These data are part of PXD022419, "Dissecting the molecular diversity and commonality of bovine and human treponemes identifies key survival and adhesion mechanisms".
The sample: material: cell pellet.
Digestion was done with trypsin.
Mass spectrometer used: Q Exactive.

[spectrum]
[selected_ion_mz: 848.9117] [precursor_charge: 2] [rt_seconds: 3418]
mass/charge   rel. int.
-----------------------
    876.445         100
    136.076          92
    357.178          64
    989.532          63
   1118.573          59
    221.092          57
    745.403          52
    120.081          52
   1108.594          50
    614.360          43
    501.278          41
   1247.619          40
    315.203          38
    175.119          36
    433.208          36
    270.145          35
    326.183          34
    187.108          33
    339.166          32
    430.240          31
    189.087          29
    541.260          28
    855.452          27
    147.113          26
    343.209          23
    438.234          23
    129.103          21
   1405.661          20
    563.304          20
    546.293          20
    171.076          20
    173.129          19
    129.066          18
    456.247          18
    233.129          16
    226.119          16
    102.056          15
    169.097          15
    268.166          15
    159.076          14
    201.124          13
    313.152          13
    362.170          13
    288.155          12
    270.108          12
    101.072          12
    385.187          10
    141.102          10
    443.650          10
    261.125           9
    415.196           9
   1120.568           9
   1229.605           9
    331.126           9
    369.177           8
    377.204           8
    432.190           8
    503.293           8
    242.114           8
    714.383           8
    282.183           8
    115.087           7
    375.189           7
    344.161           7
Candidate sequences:
- YGAGTEEIMMIASPAR, 99%
Theoretical neutral mass: 1695.7960 Da
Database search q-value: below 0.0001
Observed mass: 1695.809 Da
Order not shown by the fragments: Y1-G2, A3-T5, P14-A15
Fragment matches: 175.12 [y1]; 343.21 [y3]; 430.24 [y4]; 501.28 [y5]; 614.36 [y6]; 745.40 [y7]; 876.45 [y8]; 989.53 [y9]; 1118.57 [y10]; 1247.62 [y11]; 221.09 [b2]; 326.18 [y3-17]; 1229.61 [y11-18]; 432.19 [b5-18]; 101.07 [int. GA-28]; 129.07 [int. GA]; 141.10 [int. PA-28]; 159.08 [int. GT]; 169.10 [int. PA]; 102.06 [imm(E)]; 136.08 [imm(Y)]
Another precursor seems to contribute: STVSVLPYTAISVTEK (2+), giving 147.11 [y1]; 189.09 [b2]; 288.16 [b3]; 375.19 [b4]; 377.20 [y3]; 563.30 [y5]; 1108.59 [y10]